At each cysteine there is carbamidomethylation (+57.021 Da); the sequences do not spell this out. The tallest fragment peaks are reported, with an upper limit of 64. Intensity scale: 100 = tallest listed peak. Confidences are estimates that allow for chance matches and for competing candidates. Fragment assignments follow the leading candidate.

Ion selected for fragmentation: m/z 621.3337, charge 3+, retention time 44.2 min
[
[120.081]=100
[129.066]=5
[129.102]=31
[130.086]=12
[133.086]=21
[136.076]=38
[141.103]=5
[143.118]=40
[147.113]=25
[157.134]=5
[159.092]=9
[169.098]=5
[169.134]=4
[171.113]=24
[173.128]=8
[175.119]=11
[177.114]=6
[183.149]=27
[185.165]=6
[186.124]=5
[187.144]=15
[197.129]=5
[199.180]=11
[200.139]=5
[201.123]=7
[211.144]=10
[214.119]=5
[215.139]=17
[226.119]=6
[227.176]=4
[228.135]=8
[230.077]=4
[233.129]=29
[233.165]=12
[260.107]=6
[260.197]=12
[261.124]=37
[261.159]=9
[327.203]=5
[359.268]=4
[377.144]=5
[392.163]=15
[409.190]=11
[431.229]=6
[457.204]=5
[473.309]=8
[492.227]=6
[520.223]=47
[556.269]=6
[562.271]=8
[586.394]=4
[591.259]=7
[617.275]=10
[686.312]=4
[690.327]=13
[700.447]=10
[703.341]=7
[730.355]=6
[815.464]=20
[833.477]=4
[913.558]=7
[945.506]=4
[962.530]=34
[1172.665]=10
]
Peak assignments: 147.113 (y1) | 260.197 (y2) | 359.268 (y3) | 473.309 (y4) | 586.394 (y5) | 815.464 (y7) | 962.530 (y8) | 1172.665 (y10) | 171.113 (b2) | 431.229 (b4) | 562.271 (b5) | 690.327 (b6) | 129.102 (y1-H2O) | 130.086 (y1-NH3) | 945.506 (y8-NH3) | 143.118 (a2) | 141.103 (internal AP-CO) | 169.098 (internal AP) | 183.149 (internal PL-CO) | 186.124 (internal NV-CO) | 200.139 (internal NL-CO) | 211.144 (internal PL) | 214.119 (internal NV) | 226.119 (internal QP) | 228.135 (internal NL) | 230.077 (internal DN) | 233.129 (internal PY-CO) | 233.165 (internal LF-CO) | 260.107 (internal MQ) | 261.124 (internal PY) | 261.159 (internal LF) | 327.203 (internal LNV) | 377.144 (internal FDN) | 392.163 (internal PYM) | 457.204 (internal DNLN) | 520.223 (internal PYMQ) | 617.275 (internal PYMQP) | 730.355 (internal PYMQPL) | 120.081 (immonium F) | 136.076 (immonium Y)
Sequences that fit:
#1 VAPYMQPLFDNLNVIK, probability 99%
PTMs: none; Molecular formula: C87H136N20O23S; Calculated monoisotopic mass: 1860.9808 Da; Error: -0.8 ppm; Explained intensity: 77%; Backbone bonds with an ion: 11 of 15; Measured neutral mass: 1860.979 Da; Order taken from the database: V1-A2, P3-Y4, P7-L8, D10-N11

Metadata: Proteolysis: trypsin. MS2 spectra: HCD, acquired on Q Exactive HF.